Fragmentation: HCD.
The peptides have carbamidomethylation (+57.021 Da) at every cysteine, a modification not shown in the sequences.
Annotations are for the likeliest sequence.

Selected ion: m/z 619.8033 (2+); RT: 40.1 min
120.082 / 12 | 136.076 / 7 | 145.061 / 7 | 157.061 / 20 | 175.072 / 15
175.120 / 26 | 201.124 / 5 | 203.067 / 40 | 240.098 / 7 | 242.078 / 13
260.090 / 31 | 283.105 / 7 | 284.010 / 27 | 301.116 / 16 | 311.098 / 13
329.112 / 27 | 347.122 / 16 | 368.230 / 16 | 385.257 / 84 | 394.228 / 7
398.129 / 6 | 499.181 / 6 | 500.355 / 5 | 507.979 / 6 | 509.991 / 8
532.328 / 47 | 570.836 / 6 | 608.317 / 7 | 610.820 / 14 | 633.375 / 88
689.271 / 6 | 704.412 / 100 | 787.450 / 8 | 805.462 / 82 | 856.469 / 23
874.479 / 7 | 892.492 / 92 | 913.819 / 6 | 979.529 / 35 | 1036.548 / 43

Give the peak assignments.
175.12 y1 +R; 385.26 y3 +PL; 532.33 y4 +F; 633.38 y5 +T; 704.41 y6 +A; 805.46 y7 +T; 892.49 y8 +S; 979.53 y9 +S; 1036.55 y10 +G; 203.07 b2 +SN(+0.98); 260.09 b3 +G; 347.12 b4 +S; 368.23 y3-NH3; 787.45 y7-H2O; 394.23 y7-H2O²⁺; 874.48 y8-H2O; 242.08 b3-H2O; 329.11 b4-H2O; 689.27 b8-H2O; 175.07 a2; 145.06 internal GS; 120.08 imm. F

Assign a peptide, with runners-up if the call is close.
* SN(+0.98)GSSTATFPLR (confidence 90%)

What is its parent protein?
Neural cell adhesion molecule L1-like protein (CHL1, O00533), residues 1196 to 1207.